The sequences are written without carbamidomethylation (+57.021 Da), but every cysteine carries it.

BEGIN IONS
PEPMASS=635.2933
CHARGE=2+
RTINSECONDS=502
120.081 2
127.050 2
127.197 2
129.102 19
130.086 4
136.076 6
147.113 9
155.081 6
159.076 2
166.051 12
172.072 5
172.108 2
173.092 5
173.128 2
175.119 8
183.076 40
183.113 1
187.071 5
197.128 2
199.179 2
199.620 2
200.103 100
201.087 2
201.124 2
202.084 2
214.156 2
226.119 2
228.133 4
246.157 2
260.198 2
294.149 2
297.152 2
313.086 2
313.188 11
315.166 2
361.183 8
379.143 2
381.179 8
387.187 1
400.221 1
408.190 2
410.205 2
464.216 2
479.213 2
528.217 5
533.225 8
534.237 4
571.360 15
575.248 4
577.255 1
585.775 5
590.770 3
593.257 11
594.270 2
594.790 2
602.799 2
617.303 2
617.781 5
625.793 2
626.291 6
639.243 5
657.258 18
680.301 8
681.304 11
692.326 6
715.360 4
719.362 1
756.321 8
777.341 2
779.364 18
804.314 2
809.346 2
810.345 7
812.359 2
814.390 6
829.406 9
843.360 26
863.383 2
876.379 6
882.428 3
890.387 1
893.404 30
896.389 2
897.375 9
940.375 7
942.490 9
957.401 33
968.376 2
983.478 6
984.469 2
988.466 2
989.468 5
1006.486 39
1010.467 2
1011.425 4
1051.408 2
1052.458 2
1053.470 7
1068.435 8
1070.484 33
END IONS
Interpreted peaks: 147.113: y1 +K; 294.149: y2 +M[+15.9949]; 381.179: y3 +S; 528.217: y4 +M[+15.9949]; 657.258: y5 +E; 756.321: y6 +V; 843.360: y7 +S; 957.401: y8 +N; 1070.484: y9 +L; 200.103: b2 +AQ; 313.188: b3 +L; 129.102: y1-H2O; 130.086: y1-NH3; 464.216: y4-CH4SO; 593.257: y5-CH4SO; 639.243: y5-H2O; 692.326: y6-CH4SO; 779.364: y7-CH4SO; 893.404: y8-CH4SO; 940.375: y8-NH3; 1006.486: y9-CH4SO; 1053.470: y9-NH3; 590.770: y10-H2O 2+; 183.076: b2-NH3; 410.205: b4-NH3; 172.108: a2; 626.291: parent-H2O 2+; 202.084: internal-NS; 228.133: internal-LN; 315.166: internal-LNS
What it could be:
* AQLNSVEM[+15.9949]SM[+15.9949]K	0.99
Formula: C50H88N14O20S2
Precursor error: -1.6 ppm
Share of listed intensity explained: 63%
Cleavages seen: 9 of 10
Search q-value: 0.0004
Taxon: Stylophora pistillata
Observed mass: 1268.572 Da

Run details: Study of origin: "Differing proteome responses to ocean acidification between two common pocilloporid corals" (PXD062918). Sample: Stylophora pistillata. Sample details: material: whole body tissue; treatment: seawater pCO2 ~480 ppm (control); time: 62 days; medium: seawater at 28 C; method: Q Exactive HF, label-free. Protease: trypsin. Fragmentation was done with HCD.